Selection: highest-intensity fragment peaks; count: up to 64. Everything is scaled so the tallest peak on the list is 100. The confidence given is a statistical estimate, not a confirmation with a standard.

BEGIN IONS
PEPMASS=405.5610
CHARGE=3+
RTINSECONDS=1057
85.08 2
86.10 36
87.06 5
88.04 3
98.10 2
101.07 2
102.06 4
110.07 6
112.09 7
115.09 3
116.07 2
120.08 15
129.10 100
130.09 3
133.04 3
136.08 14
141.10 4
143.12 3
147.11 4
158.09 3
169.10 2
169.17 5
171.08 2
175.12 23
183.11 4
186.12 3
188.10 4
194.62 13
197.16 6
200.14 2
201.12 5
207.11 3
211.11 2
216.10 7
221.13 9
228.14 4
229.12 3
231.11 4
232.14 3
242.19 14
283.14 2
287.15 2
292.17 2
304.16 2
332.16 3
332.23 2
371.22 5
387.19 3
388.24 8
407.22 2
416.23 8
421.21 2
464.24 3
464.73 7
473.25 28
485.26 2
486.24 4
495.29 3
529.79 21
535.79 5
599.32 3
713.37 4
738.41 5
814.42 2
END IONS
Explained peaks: 175.12 y1 +R; 388.24 y3 +GR; 194.62 y3^2; 416.23 y7^2; 473.25 y8^2 +N; 529.79 y9^2 +L; 158.09 y1-NH3; 371.22 y3-NH3; 485.26 y4-H2O; 486.24 y4-NH3; 713.37 y6-NH3; 814.42 y7-NH3; 407.22 y7-H2O^2; 464.24 y8-H2O^2; 464.73 y8-NH3^2; 129.10 a1; 242.19 a2; 188.10 internal NT-CO; 200.14 internal LN-CO; 201.12 internal ID-CO; 216.10 internal NT; 228.14 internal LN; 229.12 internal ID; 86.10 imm(L/I); 87.06 imm(N); 88.04 imm(D); 112.09 imm(R-NH3)
Peptide candidates:
* [Carbamidomethyl]-VLNTNIDGRR 90%
Modifications: carbamidomethylation on the N-terminus | Formula: C49H87N19O17 | Calculated monoisotopic mass: 1213.6527 Da | Intensity explained: 69% | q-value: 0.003 | Source protein: Small ribosomal subunit protein uS13 (RPS18, P62269) | Species: Homo sapiens | Precursor neutral mass: 1213.661 Da

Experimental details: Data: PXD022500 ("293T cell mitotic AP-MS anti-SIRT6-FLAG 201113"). Derived from Homo sapiens. The study asks how SIRT6 and the anaphase-promoting complex (APC/C) regulate each other during mitosis. HEK293T cells stably expressing FLAG-tagged SIRT6 or an empty vector were arrested in mitosis with paclitaxel, and anti-FLAG immunoprecipitates were analysed by affinity purification mass spectrometry to find SIRT6 interaction partners. Experimental condition: strain: HEK293T; material: cells; treatment: paclitaxel (mitotic arrest); time: mitosis; medium: DMEM with 10% fetal bovine serum; extract: anti-FLAG immunoprecipitation, in-gel digest. The digesting enzyme was trypsin. Data were collected with HCD fragmentation on Q Exactive HF.